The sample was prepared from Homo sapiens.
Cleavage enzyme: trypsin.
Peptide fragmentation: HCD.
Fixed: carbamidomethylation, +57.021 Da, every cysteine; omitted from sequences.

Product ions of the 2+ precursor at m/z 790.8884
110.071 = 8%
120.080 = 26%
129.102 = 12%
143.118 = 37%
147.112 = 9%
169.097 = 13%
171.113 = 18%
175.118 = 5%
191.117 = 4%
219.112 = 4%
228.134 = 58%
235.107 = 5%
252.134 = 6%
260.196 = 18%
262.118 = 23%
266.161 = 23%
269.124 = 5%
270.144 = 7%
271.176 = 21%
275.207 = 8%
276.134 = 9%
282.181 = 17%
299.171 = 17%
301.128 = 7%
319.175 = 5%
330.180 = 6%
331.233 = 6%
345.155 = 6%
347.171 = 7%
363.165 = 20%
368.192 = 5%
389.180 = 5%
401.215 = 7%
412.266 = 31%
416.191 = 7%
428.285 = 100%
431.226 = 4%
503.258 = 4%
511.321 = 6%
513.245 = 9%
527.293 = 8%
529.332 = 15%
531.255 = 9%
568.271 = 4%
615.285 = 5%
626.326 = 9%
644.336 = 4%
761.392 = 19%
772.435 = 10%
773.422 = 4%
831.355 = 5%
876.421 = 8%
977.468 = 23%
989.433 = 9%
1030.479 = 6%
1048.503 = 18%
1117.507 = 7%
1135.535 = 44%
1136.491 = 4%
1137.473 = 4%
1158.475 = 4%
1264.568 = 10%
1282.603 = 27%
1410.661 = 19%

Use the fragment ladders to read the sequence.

The neutral mass is 1579.762 Da for the 2+ precursor at m/z 790.8884.

y series, C-terminal residue first, counted from water plus a proton (19.018):
y1 147.112: +128.094 = K
y2 275.207: +128.095 = K
y3 412.266: +137.059 = H
y4 527.293: +115.027 = D
y6 761.392: +234.099 = maybe A + Y, or F + S, or H + P; order not shown
y7 876.421: +115.029 = D
y8 977.468: +101.047 = T
y9 1048.503: +71.035 = A
y10 1135.535: +87.032 = S
y11 1282.603: +147.068 = F
y? 1410.661: +128.058 = maybe Q, or A + G; order not shown
Remainder from the last y ion to MH+: 170.11 = maybe A + V, or G + L/I; order not shown

The b series is read from the N-terminus and starts from a proton (1.007):
b2 171.113: +170.106 = maybe A + V, or G + L/I; order not shown
b3 228.134: +57.021 = G
b4 299.171: +71.037 = A

The steps fix [170.106]GAFSATD[234.099]DHKK, where a mass stands for residues that they leave open.

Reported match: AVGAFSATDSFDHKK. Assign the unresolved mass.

Gap 170.106 -> AV (170.106)
Gap 234.099 -> SF (234.100)
Total: 1579.763 Da calculated, 1579.762 Da from the precursor.

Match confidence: firm
Fragment annotation:
  147.112 y1
  275.207 y2
  412.266 y3
  527.293 y4
  761.392 y6
  876.421 y7
  977.468 y8
  1048.503 y9
  1135.535 y10
  568.271 y10^2
  1282.603 y11
  1410.661 y13
  171.113 b2
  228.134 b3
  299.171 b4
  129.102 y1-18
  143.118 a2
  271.176 a4
  191.117 internal-AF-28
  219.112 internal-AF
  235.107 internal-FS
  266.161 internal-HK
  276.134 internal-GAF
  363.165 internal-GAFS
  110.071 Imm-H
  120.080 Imm-F